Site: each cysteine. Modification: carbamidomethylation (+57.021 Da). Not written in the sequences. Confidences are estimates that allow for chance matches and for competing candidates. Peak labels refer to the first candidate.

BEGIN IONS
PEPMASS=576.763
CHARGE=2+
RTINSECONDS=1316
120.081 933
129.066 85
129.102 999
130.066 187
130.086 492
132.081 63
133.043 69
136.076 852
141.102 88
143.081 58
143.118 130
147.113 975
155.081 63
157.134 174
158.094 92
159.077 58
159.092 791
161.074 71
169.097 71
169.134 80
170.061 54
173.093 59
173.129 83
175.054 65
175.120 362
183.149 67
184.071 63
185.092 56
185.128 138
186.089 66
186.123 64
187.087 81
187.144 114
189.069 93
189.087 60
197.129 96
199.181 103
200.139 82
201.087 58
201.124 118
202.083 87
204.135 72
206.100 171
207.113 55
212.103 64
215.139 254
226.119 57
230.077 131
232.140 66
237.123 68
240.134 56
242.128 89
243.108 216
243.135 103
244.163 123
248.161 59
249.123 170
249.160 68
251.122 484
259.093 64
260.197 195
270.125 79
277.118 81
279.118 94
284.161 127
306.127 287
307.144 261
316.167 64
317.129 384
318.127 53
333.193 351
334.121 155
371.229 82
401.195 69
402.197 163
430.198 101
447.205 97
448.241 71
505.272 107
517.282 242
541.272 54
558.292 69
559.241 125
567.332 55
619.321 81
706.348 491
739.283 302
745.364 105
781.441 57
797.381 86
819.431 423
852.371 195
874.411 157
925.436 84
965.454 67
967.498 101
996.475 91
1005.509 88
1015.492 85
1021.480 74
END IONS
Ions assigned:
y1 147.113
y2 307.144
y4 517.282
y5(2+) 316.167
y6 745.364
y7 874.411
y8 1021.480
b2 279.118
y1-H2O 129.102
y1-NH3 130.086
a2 251.122
imm F 120.081
imm C(cam) 133.043
Proposed sequence: MFENNPICK
Chance of being right: 99%
Alternative assignments: none found
Molecular formula: C49H77N13O15S2 | Calculated monoisotopic mass: 1151.5104 Da | Cleavages seen: 7 of 8 | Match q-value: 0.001 | Precursor neutral mass: 1151.511 Da | Residues whose order the peaks leave open: P6-I7

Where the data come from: Enzyme used for proteolysis: trypsin. The peptide ions were fragmented by HCD; the mass spectrometer was Q Exactive HF.